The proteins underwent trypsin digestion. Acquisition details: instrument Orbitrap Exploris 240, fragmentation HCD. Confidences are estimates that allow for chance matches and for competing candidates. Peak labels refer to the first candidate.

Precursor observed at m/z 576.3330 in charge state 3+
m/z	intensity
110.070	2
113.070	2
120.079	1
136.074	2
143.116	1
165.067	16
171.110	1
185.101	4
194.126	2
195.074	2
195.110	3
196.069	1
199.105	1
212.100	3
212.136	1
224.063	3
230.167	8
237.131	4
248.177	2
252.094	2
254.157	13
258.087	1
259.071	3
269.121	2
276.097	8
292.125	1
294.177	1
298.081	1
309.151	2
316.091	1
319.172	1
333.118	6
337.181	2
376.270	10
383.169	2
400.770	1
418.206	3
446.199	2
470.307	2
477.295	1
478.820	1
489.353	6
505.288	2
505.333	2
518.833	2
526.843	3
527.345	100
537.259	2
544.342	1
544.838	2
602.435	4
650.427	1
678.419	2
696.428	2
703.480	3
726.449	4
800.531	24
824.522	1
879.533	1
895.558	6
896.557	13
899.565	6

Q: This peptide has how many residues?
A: 13 residues.

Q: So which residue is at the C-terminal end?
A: It is lysine (K).

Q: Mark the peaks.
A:
143.116 internal GI-CO
171.110 internal GI
199.105 internal PT
212.100 b2-CH4SO
230.167 intact tag
254.157 internal PR
258.087 b2-H2O
259.071 b2-NH3
269.121 b3-CH4SO
276.097 b2
316.091 b3-NH3
333.118 b3
376.270 y1
400.770 y5²⁺
418.206 a4
446.199 b4
470.307 y6-NH3²⁺
478.820 y6²⁺
489.353 y2
518.833 y7-NH3²⁺
527.345 y7²⁺
602.435 y3
678.419 internal PRPTII
703.480 y4
726.449 y11²⁺
800.531 y5

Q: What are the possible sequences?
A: M(ox)QGILDPRPTIIK(tmt) (99%)

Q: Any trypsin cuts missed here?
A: Zero missed sites.

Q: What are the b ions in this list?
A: b2, b3 and b4.